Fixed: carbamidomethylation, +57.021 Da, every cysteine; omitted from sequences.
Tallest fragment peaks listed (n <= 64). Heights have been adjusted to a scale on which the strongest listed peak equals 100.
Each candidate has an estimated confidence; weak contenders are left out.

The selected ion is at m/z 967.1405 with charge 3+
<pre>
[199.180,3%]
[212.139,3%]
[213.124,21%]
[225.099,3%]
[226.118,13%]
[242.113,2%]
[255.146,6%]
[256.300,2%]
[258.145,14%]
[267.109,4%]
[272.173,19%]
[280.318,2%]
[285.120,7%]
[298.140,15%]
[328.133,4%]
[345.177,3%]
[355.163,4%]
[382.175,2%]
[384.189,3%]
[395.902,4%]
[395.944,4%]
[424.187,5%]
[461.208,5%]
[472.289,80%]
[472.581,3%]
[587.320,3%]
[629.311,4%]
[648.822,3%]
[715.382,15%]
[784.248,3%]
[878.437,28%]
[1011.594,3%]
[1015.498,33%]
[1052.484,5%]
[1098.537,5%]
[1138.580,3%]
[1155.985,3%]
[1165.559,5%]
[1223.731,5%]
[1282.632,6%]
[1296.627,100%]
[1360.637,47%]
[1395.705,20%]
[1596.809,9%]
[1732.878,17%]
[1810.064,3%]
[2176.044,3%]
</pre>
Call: SAVSGPAEYLQHSIVPTM(ox)HYQDSLPR, probability 0.75 / SAVSGPAEYLQHSIVP(ox)TMHYQDSLPR, probability 0.15
Neutral mass: 2898.400 Da
Labelled peaks (top candidate):
<pre>
[199.180,3%] <none>
[212.139,3%] <none>
[213.124,21%] <none>
[225.099,3%] <int(HS)>
[226.118,13%] <int(GPA)>
[242.113,2%] <int(SGP)>
[255.146,6%] <y2-NH3>
[256.300,2%] <none>
[258.145,14%] <b3>
[267.109,4%] <none>
[272.173,19%] <y2>
[280.318,2%] <none>
[285.120,7%] <none>
[298.140,15%] <int(PAE)>
[328.133,4%] <none>
[345.177,3%] <b4>
[355.163,4%] <int(GPAE)>
[382.175,2%] <none>
[384.189,3%] <b5-H2O>
[395.902,4%] <none>
[395.944,4%] <none>
[424.187,5%] <none>
[461.208,5%] <int(PAEY)>
[472.289,80%] <y4>
[472.581,3%] <none>
[587.320,3%] <y5>
[629.311,4%] <none>
[648.822,3%] <none>
[715.382,15%] <y6>
[784.248,3%] <none>
[878.437,28%] <y7>
[1011.594,3%] <none>
[1015.498,33%] <y8>
[1052.484,5%] <none>
[1098.537,5%] <y9-CH4SO>
[1138.580,3%] <none>
[1155.985,3%] <none>
[1165.559,5%] <y19++>
[1223.731,5%] <none>
[1282.632,6%] <none>
[1296.627,100%] <none>
[1360.637,47%] <y11>
[1395.705,20%] <y12-CH4SO>
[1596.809,9%] <none>
[1732.878,17%] <y15-CH4SO>
[1810.064,3%] <none>
[2176.044,3%] <none>
</pre>

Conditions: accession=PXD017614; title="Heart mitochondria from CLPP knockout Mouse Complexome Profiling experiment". Sample species: Mus musculus. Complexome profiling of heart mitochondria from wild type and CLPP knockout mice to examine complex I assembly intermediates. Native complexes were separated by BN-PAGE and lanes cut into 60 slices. Proteolysis: trypsin. Which instrument? Q Exactive. Multiply charged fragments may be listed at their singly charged m/z, since the data were charge-deconvoluted.